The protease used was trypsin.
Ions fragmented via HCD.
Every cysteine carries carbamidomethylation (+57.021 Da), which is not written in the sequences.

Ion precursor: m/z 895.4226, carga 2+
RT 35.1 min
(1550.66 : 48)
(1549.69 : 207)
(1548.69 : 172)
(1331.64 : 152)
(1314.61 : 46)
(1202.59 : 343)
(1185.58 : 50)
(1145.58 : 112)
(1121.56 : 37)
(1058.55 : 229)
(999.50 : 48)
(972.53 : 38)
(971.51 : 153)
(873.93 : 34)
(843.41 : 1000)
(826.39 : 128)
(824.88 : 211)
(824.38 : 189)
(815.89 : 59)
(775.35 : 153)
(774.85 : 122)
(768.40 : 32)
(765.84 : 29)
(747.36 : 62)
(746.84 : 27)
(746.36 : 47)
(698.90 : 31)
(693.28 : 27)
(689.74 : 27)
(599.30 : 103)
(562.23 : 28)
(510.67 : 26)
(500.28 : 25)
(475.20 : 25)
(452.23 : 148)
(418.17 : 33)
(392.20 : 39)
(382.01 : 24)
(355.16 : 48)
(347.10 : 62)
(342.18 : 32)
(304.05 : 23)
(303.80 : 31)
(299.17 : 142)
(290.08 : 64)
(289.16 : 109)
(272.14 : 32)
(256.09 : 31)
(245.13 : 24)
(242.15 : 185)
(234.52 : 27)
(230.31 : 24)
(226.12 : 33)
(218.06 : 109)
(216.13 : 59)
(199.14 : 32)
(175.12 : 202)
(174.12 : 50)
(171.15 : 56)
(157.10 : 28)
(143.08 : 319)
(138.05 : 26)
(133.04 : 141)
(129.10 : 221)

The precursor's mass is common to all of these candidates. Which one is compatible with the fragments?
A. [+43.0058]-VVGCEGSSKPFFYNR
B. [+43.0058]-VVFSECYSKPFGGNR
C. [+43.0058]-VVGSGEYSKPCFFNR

Best fit: A
The matched b and y ions number 17 for A, 8 for B and 8 for C.

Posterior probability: 99%
Identified fragments: y6 = 843.41; y10 = 1202.59; b1 = 143.08; y8 = 1058.55; internal VG-CO = 129.10; y14²⁺ M+1 = 824.88; y13 M+1 = 1549.69; y1 = 175.12; y14²⁺ = 824.38; b2 = 242.15; y13 = 1548.69; y13²⁺ M+1 = 775.35; y7 = 971.51; y11 = 1331.64; y3 = 452.23; b3 = 299.17; immonium C(cam) = 133.04; y6-NH3 = 826.39; y13²⁺ = 774.85; y9 = 1145.58; internal GC = 218.06; y2 = 289.16; y4 = 599.30; internal CE = 290.08; internal GCE = 347.10; internal SK = 216.13; y10-NH3 = 1185.58; y5 = 746.36; y11-NH3 = 1314.61; internal PFF = 392.20; y2-NH3 = 272.14; y13-H2O²⁺ = 765.84; internal VG = 157.10; internal PF = 245.13